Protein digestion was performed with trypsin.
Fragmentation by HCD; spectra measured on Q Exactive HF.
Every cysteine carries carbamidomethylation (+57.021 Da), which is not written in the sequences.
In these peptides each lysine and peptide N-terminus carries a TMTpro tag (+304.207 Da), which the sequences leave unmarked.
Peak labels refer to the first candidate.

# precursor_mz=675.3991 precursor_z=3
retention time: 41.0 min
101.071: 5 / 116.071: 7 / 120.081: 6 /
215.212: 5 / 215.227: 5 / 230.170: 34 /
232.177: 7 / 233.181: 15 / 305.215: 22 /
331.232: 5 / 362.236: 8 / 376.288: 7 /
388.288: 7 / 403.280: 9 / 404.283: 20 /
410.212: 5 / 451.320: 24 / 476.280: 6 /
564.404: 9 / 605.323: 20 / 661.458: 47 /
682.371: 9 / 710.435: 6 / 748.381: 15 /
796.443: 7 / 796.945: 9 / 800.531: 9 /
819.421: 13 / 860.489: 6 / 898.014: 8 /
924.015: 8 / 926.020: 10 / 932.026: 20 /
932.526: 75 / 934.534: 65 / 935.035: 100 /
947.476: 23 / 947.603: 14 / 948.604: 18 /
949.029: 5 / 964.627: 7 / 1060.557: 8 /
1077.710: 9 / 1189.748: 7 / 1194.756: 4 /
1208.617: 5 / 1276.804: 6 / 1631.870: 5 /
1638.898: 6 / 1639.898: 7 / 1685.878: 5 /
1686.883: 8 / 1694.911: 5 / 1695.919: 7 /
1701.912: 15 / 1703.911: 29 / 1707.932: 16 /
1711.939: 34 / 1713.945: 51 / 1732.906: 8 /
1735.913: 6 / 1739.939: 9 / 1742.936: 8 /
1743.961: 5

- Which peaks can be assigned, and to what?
  * 661.458 = y3
* 451.320 = y1
* 947.476 = b6
* 305.215 = cleaved tag
* 605.323 = b3
* 748.381 = b4
* 947.603 = y5-NH3
* 819.421 = b5
* 682.371 = b9 2+
* 800.531 = y4-NH3
* 1077.710 = y6
* 564.404 = y2
* 1060.557 = b7
* 362.236 = b1
* 964.627 = y5
* 1276.804 = y8
* 120.081 = immonium F
* 476.280 = b2
* 710.435 = y9 2+
* 331.232 = y3 2+
* 101.071 = immonium Q

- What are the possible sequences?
    GNEE[Methyl]AQIFRPLK - 90%

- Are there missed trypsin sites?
  No, none.

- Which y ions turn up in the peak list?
  y1, y2, y3, y5, y6, y8 and y9.